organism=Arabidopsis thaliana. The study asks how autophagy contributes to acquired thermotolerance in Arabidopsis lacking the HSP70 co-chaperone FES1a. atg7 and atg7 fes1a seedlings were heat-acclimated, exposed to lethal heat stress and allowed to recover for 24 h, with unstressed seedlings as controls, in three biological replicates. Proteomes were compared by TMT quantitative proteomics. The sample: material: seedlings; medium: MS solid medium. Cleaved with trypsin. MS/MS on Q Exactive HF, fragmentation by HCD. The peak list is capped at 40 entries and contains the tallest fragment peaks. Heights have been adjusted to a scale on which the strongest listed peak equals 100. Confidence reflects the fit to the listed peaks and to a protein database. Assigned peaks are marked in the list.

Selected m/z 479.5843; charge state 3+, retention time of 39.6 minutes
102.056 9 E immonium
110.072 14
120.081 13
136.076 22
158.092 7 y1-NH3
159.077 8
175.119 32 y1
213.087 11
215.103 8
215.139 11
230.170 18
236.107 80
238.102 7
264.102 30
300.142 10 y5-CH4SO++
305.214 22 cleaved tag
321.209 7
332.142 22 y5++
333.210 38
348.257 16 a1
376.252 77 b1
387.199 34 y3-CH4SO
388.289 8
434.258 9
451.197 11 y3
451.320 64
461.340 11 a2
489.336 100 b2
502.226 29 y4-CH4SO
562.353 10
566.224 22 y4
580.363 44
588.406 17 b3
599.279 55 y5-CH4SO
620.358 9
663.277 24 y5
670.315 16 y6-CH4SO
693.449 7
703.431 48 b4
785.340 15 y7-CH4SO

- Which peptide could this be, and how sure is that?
  (tmtpro)-ALVDAPDM(ox)ER 99%

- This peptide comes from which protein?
  Large ribosomal subunit protein eL14z (RPL14A, Q9SIM4), residues 36 to 45 (other genes whose proteins hold it: 2).

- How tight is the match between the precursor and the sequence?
  Compared with the calculated m/z (479.5840), the error amounts to +0.6 ppm.

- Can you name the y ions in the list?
  y1, y3, y4 and y5.

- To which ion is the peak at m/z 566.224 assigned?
  The identity of the m/z 566.224 peak is y4: the last 4 residues (DMER), charge 1+.